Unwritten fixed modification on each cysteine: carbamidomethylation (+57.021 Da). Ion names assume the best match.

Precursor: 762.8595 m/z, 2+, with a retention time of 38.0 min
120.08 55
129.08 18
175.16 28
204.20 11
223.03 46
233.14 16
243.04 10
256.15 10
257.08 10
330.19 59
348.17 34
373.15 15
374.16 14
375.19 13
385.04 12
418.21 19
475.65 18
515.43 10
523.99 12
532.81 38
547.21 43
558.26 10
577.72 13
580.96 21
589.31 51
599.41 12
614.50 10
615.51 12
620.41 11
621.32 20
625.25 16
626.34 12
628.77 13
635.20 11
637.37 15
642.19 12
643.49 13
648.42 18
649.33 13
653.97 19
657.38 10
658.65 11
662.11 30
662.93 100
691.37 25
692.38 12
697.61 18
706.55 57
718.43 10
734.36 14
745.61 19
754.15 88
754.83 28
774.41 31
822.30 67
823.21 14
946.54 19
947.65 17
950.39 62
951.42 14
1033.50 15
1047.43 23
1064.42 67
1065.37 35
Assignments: 175.16: y1+ +R; 418.21: y3+ +NE; 547.21: y4+ +E; 822.30: y6+ +CD; 950.39: y7+ +K; 475.65: y7++; 1064.42: y8+ +N; 532.81: y8++; 589.31: y9++ +L; 662.93: y10++ +F; 706.55: y11++ +S; 348.17: b3+ +LSF; 1047.43: y8-NH3+; 330.19: b3-H2O+; 558.26: b5-NH3+; 754.15: precursor-H2O++; 120.08: imm(F); 823.21: y6+ isotope; 951.42: y7+ isotope; 1065.37: y8+ isotope
Shortlist: {"LSFLNKCDENER": 0.99}
PTMs: only the fixed ones
Elemental formula: C63H101N19O23S
Theoretical neutral mass: 1523.7038 Da
Precursor mass error: +0.4 ppm
Explained intensity: 56%
Residues whose order the peaks leave open: C7-D8, N10-E11

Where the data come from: Species in the dataset: Rhizobium sp. Leaf68 and Sphingomonas sp. Leaf257. The digestion used trypsin. Fragmentation: HCD; instrument: Orbitrap Fusion. Fragment tolerance: 0.5 m/z.